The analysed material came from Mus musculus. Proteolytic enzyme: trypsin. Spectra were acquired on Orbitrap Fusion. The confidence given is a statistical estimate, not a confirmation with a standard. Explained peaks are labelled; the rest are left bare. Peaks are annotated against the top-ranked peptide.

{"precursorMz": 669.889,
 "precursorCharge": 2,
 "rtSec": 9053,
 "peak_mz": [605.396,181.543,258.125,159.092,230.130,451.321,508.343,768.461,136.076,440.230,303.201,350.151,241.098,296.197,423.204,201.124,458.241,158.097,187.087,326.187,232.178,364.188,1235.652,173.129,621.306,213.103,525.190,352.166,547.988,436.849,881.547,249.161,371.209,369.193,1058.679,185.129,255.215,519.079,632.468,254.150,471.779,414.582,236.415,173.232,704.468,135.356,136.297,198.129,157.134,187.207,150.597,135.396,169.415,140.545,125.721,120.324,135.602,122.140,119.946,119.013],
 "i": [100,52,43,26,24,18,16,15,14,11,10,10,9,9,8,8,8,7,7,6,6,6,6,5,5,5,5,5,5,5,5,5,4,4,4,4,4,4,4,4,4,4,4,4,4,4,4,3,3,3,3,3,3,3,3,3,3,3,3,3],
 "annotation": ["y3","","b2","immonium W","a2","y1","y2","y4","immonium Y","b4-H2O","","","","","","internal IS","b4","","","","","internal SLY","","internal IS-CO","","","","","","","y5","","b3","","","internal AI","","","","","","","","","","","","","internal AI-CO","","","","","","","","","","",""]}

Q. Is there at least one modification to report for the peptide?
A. Yes, a TMTpro tag on K9.

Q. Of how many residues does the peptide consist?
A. It contains 9 residues.

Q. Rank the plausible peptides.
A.
1. WAISLYPGK(+304.21) [almost certain, 99%]